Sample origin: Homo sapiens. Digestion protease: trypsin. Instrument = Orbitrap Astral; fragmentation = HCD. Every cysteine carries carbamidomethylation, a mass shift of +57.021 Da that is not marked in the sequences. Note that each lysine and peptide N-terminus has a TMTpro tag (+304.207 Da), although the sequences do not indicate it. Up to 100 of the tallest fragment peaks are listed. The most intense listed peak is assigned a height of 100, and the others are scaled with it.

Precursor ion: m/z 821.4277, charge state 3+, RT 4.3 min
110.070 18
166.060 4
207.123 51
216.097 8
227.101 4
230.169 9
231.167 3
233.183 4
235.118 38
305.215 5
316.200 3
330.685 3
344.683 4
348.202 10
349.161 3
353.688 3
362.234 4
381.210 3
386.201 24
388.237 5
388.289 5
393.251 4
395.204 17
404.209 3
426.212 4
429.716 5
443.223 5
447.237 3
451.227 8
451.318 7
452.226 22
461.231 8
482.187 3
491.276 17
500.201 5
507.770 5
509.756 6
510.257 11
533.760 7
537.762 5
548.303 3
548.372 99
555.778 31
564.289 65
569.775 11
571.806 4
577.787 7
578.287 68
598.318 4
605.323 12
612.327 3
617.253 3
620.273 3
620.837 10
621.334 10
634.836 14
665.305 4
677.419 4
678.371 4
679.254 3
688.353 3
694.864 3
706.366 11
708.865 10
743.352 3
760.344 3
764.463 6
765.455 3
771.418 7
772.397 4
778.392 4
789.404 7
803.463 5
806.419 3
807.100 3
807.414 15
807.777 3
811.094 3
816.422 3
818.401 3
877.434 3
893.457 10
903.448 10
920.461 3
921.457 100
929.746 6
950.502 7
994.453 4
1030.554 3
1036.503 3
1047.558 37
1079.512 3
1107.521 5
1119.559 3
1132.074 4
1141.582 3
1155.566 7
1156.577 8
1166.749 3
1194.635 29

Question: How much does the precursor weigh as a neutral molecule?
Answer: 2461.261 Da, i.e. (m/z − 1.00728) × 3.

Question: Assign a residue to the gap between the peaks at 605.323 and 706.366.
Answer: They sit 101.043 apart, and that matches threonine (T) (residue mass 101.048).

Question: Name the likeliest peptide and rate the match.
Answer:
- GEGGTTNPHIFPEGSEPK [almost certain, 99%]

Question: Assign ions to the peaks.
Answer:
ion	m/z
b7	921.457
y2	548.372
b9++	578.287
internal PH-CO	207.123
internal PH	235.118
y7	1047.558
y8	1194.635
imm H	110.070
b2	491.276
b6	807.414
b10++	634.836
b4	605.323
b9-NH3++	569.775
b5	706.366
b7-H2O	903.448
a7	893.457
internal PHI	348.202
b9 13C	1156.577
internal TN	216.097
y1	451.318
y6	950.502
y11++	771.418
b6-H2O	789.404
b9	1155.566
intact tag	305.215
y5-H2O	803.463
internal PEGSE	500.201
y3	677.419
a5	678.371
internal PE	227.101
b1	362.234
b5-H2O	688.353
b3	548.303
internal NPH	349.161

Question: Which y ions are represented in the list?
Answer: y1, y2, y3, y6, y7, y8 and y11.

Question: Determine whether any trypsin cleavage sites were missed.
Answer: None were missed.